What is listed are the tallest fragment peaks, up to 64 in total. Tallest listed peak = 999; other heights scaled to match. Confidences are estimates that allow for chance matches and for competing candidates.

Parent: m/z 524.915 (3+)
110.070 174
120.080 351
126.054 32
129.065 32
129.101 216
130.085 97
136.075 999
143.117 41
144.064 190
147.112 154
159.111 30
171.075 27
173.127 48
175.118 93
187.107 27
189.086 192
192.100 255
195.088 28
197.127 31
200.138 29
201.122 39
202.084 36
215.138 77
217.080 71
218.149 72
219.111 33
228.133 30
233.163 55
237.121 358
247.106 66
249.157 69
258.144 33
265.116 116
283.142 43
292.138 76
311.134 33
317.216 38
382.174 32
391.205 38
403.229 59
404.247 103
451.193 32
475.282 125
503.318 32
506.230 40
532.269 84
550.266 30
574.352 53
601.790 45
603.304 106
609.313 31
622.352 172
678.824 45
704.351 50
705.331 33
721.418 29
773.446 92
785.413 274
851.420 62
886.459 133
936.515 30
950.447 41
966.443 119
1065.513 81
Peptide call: DTPGHVDFTAEVER (0.99)
Theoretical neutral mass: 1571.7216 Da; Share of listed intensity explained: 27%; Bond coverage: 10 of 13; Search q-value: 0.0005
Peak identities: immonium H at 110.070, immonium F at 120.080, y1 at 175.118, a2 at 189.086, b2 at 217.080, internal-PGH at 292.138, internal-PGHV at 391.205, y3 at 403.229, internal-PGHVD at 506.230, y4 at 532.269, y10^2 at 601.790, y5 at 603.304, y12^2 at 678.824, y6 at 704.351, y7 at 851.420, y8 at 966.443, y9 at 1065.513

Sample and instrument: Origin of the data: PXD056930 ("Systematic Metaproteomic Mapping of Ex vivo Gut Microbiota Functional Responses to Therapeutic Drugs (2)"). Digest: trypsin. Tandem mass spectra were obtained on Orbitrap Exploris 480 by means of HCD fragmentation.